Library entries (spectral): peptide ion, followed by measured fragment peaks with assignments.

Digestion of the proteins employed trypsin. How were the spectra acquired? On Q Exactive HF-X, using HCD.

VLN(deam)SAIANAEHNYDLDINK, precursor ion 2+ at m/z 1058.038
m/z 117.556, i 8;
m/z 117.612, i 8;
m/z 129.104, i 31, assignment y1-H2O;
m/z 133.088, i 15;
m/z 147.115, i 19, assignment y1;
m/z 185.131, i 21, assignment internal AI;
m/z 185.168, i 42, assignment a2;
m/z 213.163, i 25, assignment b2;
m/z 226.122, i 16;
m/z 243.149, i 7, assignment y2-H2O;
m/z 244.132, i 19, assignment y2-NH3;
m/z 256.097, i 14, assignment internal N(deam)SA-H2O;
m/z 261.160, i 99, assignment y2;
m/z 274.107, i 21, assignment internal N(deam)SA;
m/z 284.201, i 31;
m/z 355.165, i 8;
m/z 355.239, i 11;
m/z 369.180, i 9;
m/z 373.177, i 11;
m/z 374.245, i 53, assignment y3;
m/z 387.192, i 22, assignment internal LN(deam)SA;
m/z 468.253, i 15, assignment b5-H2O;
m/z 486.263, i 33, assignment b5;
m/z 489.274, i 31, assignment y4;
m/z 571.357, i 13, assignment a6;
m/z 599.350, i 14, assignment b6;
m/z 602.360, i 40, assignment y5;
m/z 614.374, i 13;
m/z 717.387, i 15, assignment y6;
m/z 758.056, i 65;
m/z 758.394, i 37;
m/z 758.722, i 10;
m/z 758.869, i 14, assignment y13(2+);
m/z 781.736, i 15;
m/z 782.073, i 9;
m/z 815.408, i 16, assignment y14(2+);
m/z 850.929, i 16, assignment y15(2+);
m/z 871.417, i 17, assignment b16(2+);
m/z 880.450, i 11, assignment y7;
m/z 894.444, i 52, assignment y16(2+);
m/z 943.450, i 14, assignment y17-NH3(2+);
m/z 951.960, i 100, assignment y17(2+);
m/z 952.945, i 9;
m/z 994.499, i 23, assignment y8;
m/z 1008.503, i 18, assignment y18(2+);
m/z 1021.525, i 15;
m/z 1040.526, i 10;
m/z 1049.032, i 17, assignment parent-H2O(2+);
m/z 1049.527, i 38, assignment parent-NH3(2+);
m/z 1121.580, i 9, assignment b11;
m/z 1131.559, i 31, assignment y9;
m/z 1136.583, i 43;
m/z 1137.554, i 11;
m/z 1143.488, i 10;
m/z 1260.603, i 19, assignment y10;
m/z 1331.641, i 18, assignment y11;
m/z 1414.634, i 8;
m/z 1445.687, i 28, assignment y12;
m/z 1513.709, i 16, assignment b14;
m/z 1516.724, i 51, assignment y13;
m/z 1626.806, i 9, assignment b15;
m/z 1629.810, i 14, assignment y14;
m/z 1741.831, i 19, assignment b16;
m/z 1854.931, i 8
Match confidence: 99%

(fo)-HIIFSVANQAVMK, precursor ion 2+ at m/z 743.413
m/z 101.073, i 9, assignment immonium Q;
m/z 104.055, i 10, assignment immonium M;
m/z 110.073, i 8, assignment immonium H;
m/z 120.083, i 10, assignment immonium F;
m/z 129.104, i 19, assignment y1-H2O;
m/z 132.083, i 5;
m/z 136.078, i 21;
m/z 147.115, i 10, assignment y1;
m/z 159.094, i 15;
m/z 166.064, i 53, assignment b1;
m/z 173.131, i 95;
m/z 175.122, i 16;
m/z 185.167, i 7;
m/z 187.090, i 5;
m/z 187.111, i 5;
m/z 199.184, i 9;
m/z 201.126, i 40;
m/z 227.179, i 8;
m/z 230.132, i 7;
m/z 251.154, i 18, assignment a2;
m/z 258.127, i 10;
m/z 272.164, i 9;
m/z 274.191, i 8;
m/z 278.158, i 9, assignment y2;
m/z 279.149, i 79, assignment b2;
m/z 299.177, i 6, assignment internal QAV;
m/z 300.936, i 10;
m/z 364.239, i 7, assignment a3;
m/z 374.224, i 6, assignment b3-H2O;
m/z 387.276, i 8;
m/z 392.237, i 25, assignment b3;
m/z 415.091, i 9;
m/z 444.287, i 12;
m/z 448.267, i 5, assignment y4;
m/z 511.308, i 6, assignment a4;
m/z 515.339, i 9;
m/z 539.307, i 9, assignment b4;
m/z 586.375, i 19;
m/z 589.307, i 5;
m/z 608.327, i 5, assignment b5-H2O;
m/z 612.358, i 5;
m/z 613.359, i 5;
m/z 630.383, i 40;
m/z 641.350, i 5;
m/z 658.377, i 100;
m/z 684.419, i 6;
m/z 687.426, i 30;
m/z 690.374, i 7, assignment y6;
m/z 707.395, i 5, assignment b6-H2O;
m/z 725.459, i 15;
m/z 726.443, i 26;
m/z 734.405, i 12, assignment parent-H2O(2+);
m/z 761.406, i 11, assignment y7;
m/z 850.491, i 18;
m/z 860.480, i 8, assignment y8;
m/z 937.525, i 36;
m/z 947.513, i 20, assignment y9;
m/z 962.360, i 5;
m/z 997.603, i 7;
m/z 1068.576, i 13;
m/z 1094.585, i 31, assignment y10;
m/z 1197.619, i 5;
m/z 1207.669, i 18, assignment y11;
m/z 1426.690, i 5
Match confidence: 85%